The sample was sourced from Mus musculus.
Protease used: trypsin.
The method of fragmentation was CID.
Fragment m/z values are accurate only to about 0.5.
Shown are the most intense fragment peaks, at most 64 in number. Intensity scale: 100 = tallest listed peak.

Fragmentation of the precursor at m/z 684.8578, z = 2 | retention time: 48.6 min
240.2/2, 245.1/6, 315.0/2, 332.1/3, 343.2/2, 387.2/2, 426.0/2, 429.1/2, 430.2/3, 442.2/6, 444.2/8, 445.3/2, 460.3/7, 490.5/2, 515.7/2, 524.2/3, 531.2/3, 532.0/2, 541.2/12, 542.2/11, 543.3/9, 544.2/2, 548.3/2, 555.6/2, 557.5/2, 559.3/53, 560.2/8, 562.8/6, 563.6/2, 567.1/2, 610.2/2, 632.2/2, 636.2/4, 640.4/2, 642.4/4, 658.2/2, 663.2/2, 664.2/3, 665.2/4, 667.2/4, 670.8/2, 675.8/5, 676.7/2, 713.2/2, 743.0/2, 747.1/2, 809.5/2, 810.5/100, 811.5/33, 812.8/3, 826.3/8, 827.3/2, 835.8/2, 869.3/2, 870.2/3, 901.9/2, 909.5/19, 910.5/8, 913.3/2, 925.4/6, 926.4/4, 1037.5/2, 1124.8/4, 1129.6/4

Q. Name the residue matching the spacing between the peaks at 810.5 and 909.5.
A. Between the peaks lies a gap of 99.0, matching valine (V), for which the residue mass is 99.1.

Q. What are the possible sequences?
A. DESQVPAVVGFSK[Label:13C(6)], very strong, 99%

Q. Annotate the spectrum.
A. 240.2: y2 | 245.1: b2 | 332.1: b3 | 387.2: y3 | 442.2: b4-H2O | 444.2: y4 | 445.3: y4 isotope | 460.3: b4 | 531.2: a5 | 541.2: b5-H2O | 559.3: b5 | 560.2: b5 isotope | 562.8: y11²⁺ | 642.4: y6 | 810.5: y8 | 811.5: y8 isotope | 826.3: b8 | 827.3: b8 isotope | 909.5: y9 | 910.5: y9 isotope | 925.4: b9 | 926.4: b9 isotope | 1124.8: y11 | 1129.6: b11

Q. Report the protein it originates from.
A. Nidogen-1 (Nid1, P10493), residues 211 to 223.

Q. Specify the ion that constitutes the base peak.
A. m/z 810.5 is assigned as y8, that is, the last 8 residues (PAVVGFSK), charge 1+.

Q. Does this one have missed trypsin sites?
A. Zero missed sites.